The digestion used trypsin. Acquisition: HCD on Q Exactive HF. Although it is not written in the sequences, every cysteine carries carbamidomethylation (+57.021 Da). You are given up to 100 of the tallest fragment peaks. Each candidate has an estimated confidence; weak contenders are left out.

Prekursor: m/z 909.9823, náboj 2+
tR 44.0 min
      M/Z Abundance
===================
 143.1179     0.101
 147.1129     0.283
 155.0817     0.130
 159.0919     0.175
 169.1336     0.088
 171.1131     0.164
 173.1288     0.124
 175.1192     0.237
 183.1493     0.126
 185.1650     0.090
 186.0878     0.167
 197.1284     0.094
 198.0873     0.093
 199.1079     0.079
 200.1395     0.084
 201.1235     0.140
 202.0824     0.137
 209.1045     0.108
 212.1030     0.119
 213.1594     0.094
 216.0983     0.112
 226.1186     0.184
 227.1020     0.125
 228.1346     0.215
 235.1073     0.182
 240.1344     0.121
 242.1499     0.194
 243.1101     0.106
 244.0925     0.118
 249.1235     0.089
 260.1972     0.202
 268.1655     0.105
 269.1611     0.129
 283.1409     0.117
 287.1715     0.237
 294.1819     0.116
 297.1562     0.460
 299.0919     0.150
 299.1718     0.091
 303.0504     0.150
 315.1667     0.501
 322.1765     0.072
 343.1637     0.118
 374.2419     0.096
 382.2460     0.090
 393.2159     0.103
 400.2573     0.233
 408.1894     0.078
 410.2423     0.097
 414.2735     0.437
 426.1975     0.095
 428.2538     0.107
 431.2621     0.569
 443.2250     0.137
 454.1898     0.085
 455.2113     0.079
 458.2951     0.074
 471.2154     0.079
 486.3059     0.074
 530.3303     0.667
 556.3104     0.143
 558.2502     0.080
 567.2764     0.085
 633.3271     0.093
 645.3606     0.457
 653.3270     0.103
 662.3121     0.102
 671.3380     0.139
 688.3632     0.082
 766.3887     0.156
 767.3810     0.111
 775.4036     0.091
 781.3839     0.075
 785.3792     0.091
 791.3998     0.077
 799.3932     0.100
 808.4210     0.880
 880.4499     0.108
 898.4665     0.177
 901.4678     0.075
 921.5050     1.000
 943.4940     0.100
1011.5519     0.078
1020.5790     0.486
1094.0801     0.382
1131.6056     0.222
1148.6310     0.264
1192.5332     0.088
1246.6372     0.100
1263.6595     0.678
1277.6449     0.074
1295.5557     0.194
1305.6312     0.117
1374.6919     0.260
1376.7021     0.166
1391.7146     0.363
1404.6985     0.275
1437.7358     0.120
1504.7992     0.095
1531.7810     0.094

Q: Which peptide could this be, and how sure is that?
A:
  IGGSLQDQVIYDVGNLK [99%]

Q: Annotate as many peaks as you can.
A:
y1	147.1129
y2	260.1972
y3	374.2419
y4	431.2621
y5	530.3303
y6	645.3606
y7	808.4210
y8	921.5050
y9	1020.5790
y10	1148.6310
y11	1263.6595
y12	1391.7146
y13	1504.7992
b2	171.1131
b3	228.1346
b4	315.1667
b5	428.2538
b6	556.3104
b7	671.3380
b8	799.3932
b9	898.4665
b10	1011.5519
y7-NH3	791.3998
y10-NH3	1131.6056
y11-NH3	1246.6372
y12-NH3	1374.6919
b4-H2O	297.1562
b5-H2O	410.2423
b7-H2O	653.3270
b8-H2O	781.3839
b9-H2O	880.4499
a2	143.1179
a3	200.1395
a4	287.1715
a5	400.2573
precursor-NH3 2+	901.4678
int SL-CO	173.1288
int VI-CO	185.1650
int SL	201.1235
int GGS	202.0824
int VI	213.1594
int QD-CO	216.0983
int LQ	242.1499
int QD	244.0925
int DQV	343.1637

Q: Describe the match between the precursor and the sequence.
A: m/z (calc) = 909.9834; error = -1.3 ppm.

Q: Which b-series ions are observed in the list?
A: b2, b3, b4, b5, b6, b7, b8, b9 and b10.